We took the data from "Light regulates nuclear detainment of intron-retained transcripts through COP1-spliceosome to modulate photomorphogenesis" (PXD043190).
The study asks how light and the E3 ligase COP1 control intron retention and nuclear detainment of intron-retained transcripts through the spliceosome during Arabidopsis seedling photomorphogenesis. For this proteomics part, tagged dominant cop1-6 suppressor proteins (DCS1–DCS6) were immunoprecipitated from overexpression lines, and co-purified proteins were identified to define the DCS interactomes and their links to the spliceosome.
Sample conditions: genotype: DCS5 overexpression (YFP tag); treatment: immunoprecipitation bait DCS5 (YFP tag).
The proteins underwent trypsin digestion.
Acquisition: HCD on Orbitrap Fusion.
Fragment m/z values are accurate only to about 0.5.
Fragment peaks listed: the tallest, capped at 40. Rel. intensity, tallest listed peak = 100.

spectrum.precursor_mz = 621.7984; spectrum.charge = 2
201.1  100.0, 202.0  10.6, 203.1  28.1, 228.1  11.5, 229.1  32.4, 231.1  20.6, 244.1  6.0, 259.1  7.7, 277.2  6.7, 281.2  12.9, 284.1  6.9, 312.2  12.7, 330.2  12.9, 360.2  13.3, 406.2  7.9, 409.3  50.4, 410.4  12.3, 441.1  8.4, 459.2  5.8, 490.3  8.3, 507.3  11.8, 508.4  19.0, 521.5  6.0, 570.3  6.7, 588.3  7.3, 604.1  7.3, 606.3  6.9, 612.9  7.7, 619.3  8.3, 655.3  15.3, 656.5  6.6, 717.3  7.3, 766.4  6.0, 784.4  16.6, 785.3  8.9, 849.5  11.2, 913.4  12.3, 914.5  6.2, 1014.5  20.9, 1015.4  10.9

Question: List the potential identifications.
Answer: DLTEEFVKDF
ID confidence: 0.99

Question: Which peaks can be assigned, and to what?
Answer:
a2: 201.1
b2: 229.1
y2: 281.2
b3-18: 312.2
b3: 330.2
y3: 409.3
y3+i: 410.4
b4-18: 441.1
b4: 459.2
y4-18: 490.3
y4: 508.4
b5-18: 570.3
b5: 588.3
prec-18^2: 612.9
y5: 655.3
b6-18: 717.3
y6-18: 766.4
y6: 784.4
y6+i: 785.3
y7: 913.4
y7+i: 914.5
y8: 1014.5
y8+i: 1015.4

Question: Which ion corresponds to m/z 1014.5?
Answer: At m/z 1014.5: y8, corresponding to the last 8 residues (TEEFVKDF), charge 1+.

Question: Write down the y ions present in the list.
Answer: y2, y3, y4, y5, y6, y7 and y8.

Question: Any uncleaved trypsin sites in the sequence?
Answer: Missed after K8; count 1.

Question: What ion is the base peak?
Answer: The ion at m/z 201.1 is a2, corresponding to the first 2 residues (DL), charge 1+, minus CO.